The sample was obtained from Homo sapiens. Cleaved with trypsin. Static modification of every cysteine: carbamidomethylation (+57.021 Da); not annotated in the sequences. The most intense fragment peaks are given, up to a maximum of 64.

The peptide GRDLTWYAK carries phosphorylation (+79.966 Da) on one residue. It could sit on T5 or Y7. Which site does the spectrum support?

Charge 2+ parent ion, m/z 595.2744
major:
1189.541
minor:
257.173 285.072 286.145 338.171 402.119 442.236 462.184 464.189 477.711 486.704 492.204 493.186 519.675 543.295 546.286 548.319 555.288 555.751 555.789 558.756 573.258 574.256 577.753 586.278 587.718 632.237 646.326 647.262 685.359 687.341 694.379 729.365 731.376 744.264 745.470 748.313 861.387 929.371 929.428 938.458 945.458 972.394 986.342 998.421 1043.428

Putting the modification on Y7 matches b5 at 543.295, y4 at 647.262 and b6 at 729.365; putting it on T5 does not. GRDLTWY(+79.97)AK, with Y7 as the site.

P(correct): 0.99
Fragment ions:
ion	m/z
parent	1189.541
y4	647.262
b5	543.295
b6	729.365
y6	861.387
b7	972.394
parent-H2O²⁺	586.278
y5	748.313
parent-H3PO4²⁺	546.286
b8	1043.428
b7²⁺	486.704
b4	442.236